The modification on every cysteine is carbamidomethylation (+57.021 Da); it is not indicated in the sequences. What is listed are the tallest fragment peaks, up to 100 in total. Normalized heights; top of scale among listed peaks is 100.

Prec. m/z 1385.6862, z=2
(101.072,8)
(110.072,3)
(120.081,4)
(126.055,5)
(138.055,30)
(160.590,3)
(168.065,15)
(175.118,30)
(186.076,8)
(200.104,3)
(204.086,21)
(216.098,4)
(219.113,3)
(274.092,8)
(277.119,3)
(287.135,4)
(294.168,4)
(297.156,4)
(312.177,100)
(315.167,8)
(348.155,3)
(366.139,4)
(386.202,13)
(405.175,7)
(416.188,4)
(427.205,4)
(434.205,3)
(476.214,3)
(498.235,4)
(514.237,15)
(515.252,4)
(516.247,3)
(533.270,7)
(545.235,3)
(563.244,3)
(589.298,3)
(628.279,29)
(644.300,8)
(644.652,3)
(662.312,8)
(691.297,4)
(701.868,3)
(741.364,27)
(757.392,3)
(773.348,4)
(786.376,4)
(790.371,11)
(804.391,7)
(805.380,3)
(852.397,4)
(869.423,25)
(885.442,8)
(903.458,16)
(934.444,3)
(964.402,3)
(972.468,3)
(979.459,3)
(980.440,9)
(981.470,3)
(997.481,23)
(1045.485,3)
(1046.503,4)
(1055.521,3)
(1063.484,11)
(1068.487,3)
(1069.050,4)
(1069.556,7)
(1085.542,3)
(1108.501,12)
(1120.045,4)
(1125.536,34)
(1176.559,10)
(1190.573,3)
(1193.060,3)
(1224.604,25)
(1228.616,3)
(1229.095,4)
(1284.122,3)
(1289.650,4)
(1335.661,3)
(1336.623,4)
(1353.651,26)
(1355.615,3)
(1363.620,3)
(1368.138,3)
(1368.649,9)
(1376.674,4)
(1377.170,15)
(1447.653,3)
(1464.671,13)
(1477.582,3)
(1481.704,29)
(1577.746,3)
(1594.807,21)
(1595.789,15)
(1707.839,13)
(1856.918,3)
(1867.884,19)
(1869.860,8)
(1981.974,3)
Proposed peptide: VSQAFEQLCLLQEVQQQLNSDHR - 99%
PTMs: only the fixed ones
Molecular formula: C117H188N36O40S
Precursor error: +2.7 ppm
Intensity explained: 73%
Source protein: Tektin-2 (TEKT2, Q9UIF3)
Residues: 155-177
Species: Homo sapiens
Order not fixed by the main ion series: V1-Q3
Identified fragments: 312.177 (y2+) | 1125.536 (y9+) | 175.118 (y1+) | 1481.704 (y12+) | 628.279 (y5+) | 741.364 (y6+) | 1353.651 (y11+) | 1224.604 (y10+) | 869.423 (y7+) | 997.481 (y8+) | 1594.807 (y13+) | 1867.884 (y15+) | 903.458 (b8+) | 1377.170 (precursor-NH3++) | 514.237 (y4+) | 386.202 (b4+) | 1464.671 (y12-NH3+) | 1108.501 (y9-NH3+) | 1063.484 (b9+) | 790.371 (b7+) | 1176.559 (b10+) | 980.440 (y8-NH3+) | 101.072 (imm. Q) | 315.167 (b3+) | 644.300 (b6-H2O+) | 662.312 (b6+) | 885.442 (b8-H2O+) | 533.270 (b5+) | 405.175 (int FEQ) | 427.205 (y3+) | 1289.650 (b11+) | 1376.674 (precursor-H2O++) | 773.348 (b7-NH3+) | 1046.503 (y17-NH3++) | 294.168 (y2-H2O+) | 120.081 (imm. F) | 216.098 (int SQ) | 287.135 (int SQA) | 297.156 (b3-H2O+) | 515.252 (b5-H2O+) | 1336.623 (y11-NH3+) | 852.397 (y7-NH3+) | 200.104 (int QA) | 1577.746 (y13-NH3+) | 110.072 (imm. H) | 476.214 (int QAFE) | 434.205 (int SQAF) | 277.119 (int FE) | 516.247 (b5-NH3+) | 1045.485 (b9-H2O+) | 219.113 (int AF) | 979.459 (y8-H2O+) | 348.155 (int AFE) | 1284.122 (y21-NH3++) | 1228.616 (y20++) | 934.444 (y15++)

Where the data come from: Source species: Homo sapiens. The sample: material: ejaculated spermatozoa. Peptides were produced with trypsin as the protease. Note that fragmentation was by HCD.